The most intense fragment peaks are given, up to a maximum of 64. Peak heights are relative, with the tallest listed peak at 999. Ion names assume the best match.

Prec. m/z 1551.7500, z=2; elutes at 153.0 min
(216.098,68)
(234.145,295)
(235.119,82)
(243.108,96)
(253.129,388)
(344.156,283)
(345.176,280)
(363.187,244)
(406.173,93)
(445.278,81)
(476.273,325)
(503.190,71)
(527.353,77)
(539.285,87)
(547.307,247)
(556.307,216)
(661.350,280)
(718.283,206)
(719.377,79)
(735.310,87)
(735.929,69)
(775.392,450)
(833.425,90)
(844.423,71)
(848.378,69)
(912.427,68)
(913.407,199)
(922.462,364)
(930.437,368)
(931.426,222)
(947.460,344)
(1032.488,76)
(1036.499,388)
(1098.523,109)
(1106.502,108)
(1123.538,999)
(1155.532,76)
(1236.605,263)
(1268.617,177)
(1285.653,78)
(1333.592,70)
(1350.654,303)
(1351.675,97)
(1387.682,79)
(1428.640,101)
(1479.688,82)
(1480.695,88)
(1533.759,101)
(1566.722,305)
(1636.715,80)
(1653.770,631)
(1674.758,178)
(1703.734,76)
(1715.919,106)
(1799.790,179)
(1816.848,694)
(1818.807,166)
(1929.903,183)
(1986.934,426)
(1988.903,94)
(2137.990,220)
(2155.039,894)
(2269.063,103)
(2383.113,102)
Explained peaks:
y2: 234.15
y3: 363.19
y4: 476.27
y5: 547.31
y6: 661.35
y7: 775.39
y8: 922.46
y9: 1036.50
y10: 1123.54
y11: 1236.61
y12: 1350.65
y13: 1479.69
y14: 1566.72
y15: 1653.77
y16: 1816.85
y17: 1929.90
y18: 1986.93
y20: 2155.04
y21: 2269.06
y22: 2383.11
b5: 556.31
b6: 719.38
b7: 833.43
b8: 947.46
b12: 1285.65
y3-H2O: 345.18
y10-NH3: 1106.50
y15-NH3: 1636.72
y16-NH3: 1799.79
y20-NH3: 2137.99
b5-NH3: 539.29
b8-NH3: 930.44
b10-NH3: 1098.52
b11-NH3: 1155.53
b12-NH3: 1268.62
internal TN: 216.10
internal NQ: 243.11
internal TNQ: 344.16
internal NQY: 406.17
y13 iso1: 1480.70
Rank 1: VITNQYNNPAGLYSSENISNFNNALESK selected as M+1 (probable)
Modifications: none
Explained intensity: 79%
Bonds covered: 21 of 27
Protein match: PDZ and LIM domain protein 1 (PDLIM1, O00151)
Location: 139-166
Species: Homo sapiens

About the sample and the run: Organism of origin: Homo sapiens. Sample conditions: strain: OVISE; material: cultured cells; genotype: ARID1A mutant with tet-inducible wild-type ARID1A; treatment: vehicle (DMSO); time: 96 h; medium: RPMI 1640 with 10% fetal calf serum. The protein sample was treated with trypsin for digestion. The method of fragmentation was HCD.